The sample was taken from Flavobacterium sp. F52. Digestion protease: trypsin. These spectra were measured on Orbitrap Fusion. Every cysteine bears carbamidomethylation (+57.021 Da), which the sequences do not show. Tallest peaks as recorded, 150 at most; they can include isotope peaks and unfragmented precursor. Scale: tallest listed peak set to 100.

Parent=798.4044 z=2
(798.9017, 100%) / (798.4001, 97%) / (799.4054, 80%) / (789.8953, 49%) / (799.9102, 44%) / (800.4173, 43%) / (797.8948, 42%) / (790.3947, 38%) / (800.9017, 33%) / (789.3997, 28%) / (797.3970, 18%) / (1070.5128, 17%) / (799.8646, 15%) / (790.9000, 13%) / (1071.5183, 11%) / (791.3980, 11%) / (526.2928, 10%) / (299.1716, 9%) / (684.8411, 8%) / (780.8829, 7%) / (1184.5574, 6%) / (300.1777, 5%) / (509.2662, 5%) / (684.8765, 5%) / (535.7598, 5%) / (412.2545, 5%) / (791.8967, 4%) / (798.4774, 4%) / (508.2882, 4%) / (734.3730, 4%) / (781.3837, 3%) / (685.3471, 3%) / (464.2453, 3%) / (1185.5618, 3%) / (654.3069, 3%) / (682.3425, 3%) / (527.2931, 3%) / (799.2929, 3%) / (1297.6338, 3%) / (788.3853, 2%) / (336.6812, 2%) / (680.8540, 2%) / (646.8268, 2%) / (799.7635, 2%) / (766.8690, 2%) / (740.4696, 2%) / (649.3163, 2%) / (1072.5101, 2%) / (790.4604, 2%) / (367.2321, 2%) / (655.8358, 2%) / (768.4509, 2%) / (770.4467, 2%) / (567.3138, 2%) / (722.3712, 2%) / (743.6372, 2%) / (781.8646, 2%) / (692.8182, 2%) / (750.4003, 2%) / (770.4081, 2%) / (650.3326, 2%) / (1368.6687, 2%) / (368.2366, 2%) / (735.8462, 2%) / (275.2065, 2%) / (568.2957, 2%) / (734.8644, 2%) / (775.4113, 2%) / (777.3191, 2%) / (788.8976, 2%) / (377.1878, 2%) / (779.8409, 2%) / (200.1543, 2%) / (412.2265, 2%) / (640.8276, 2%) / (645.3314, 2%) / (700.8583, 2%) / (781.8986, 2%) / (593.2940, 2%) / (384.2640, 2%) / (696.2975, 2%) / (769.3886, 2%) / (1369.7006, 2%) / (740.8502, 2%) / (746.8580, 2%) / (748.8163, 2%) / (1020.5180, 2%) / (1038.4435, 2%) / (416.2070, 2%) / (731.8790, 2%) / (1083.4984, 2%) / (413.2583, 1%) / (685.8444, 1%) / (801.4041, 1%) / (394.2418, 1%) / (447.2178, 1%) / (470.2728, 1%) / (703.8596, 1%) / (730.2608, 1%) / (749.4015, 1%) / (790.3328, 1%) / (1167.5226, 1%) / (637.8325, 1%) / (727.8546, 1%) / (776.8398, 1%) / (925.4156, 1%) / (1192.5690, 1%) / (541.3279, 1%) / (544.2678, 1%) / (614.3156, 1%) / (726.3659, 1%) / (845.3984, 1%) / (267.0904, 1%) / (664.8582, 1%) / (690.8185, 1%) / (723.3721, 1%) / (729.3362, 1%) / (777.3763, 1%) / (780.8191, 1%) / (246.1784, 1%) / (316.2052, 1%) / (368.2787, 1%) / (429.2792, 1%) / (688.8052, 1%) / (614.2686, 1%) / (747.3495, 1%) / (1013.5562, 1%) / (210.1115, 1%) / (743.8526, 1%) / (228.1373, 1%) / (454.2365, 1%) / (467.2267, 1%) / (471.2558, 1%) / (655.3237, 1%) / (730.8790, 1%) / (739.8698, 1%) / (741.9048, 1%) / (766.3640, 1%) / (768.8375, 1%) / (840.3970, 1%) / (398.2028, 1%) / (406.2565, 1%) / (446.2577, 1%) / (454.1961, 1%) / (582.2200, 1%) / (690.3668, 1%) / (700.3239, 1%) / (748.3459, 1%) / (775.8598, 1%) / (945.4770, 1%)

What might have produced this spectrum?
QVALNPQYDYEKK (confidence 0.99)

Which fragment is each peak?
275.2065 [y2], 567.3138 [y4], 682.3425 [y5], 845.3984 [y6], 1070.5128 [y8], 535.7598 [y8++], 1184.5574 [y9], 1297.6338 [y10], 649.3163 [y10++], 1368.6687 [y11], 684.8411 [y11++], 734.3730 [y12++], 228.1373 [b2], 299.1716 [b3], 412.2545 [b4], 526.2928 [b5], 1192.5690 [b10], 1167.5226 [y9-NH3], 394.2418 [b4-H2O], 508.2882 [b5-H2O], 509.2662 [b5-NH3], 789.3997 [prec-H2O++], 789.8953 [prec-NH3++], 798.4001 [prec++], 413.2583 [b4 isotope], 527.2931 [b5 isotope], 685.3471 [y11++ isotope], 685.8444 [y11++ 2nd isotope], 790.3947 [prec-NH3++ isotope], 790.9000 [prec-NH3++ 2nd isotope], 791.3980 [prec-NH3++ 3rd isotope], 798.9017 [prec++ isotope], 799.4054 [prec++ 2nd isotope], 799.9102 [prec++ 3rd isotope], 1071.5183 [y8 isotope], 1185.5618 [y9 isotope]

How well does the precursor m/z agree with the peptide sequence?
The expected m/z is 798.4068, making the error -3.1 ppm.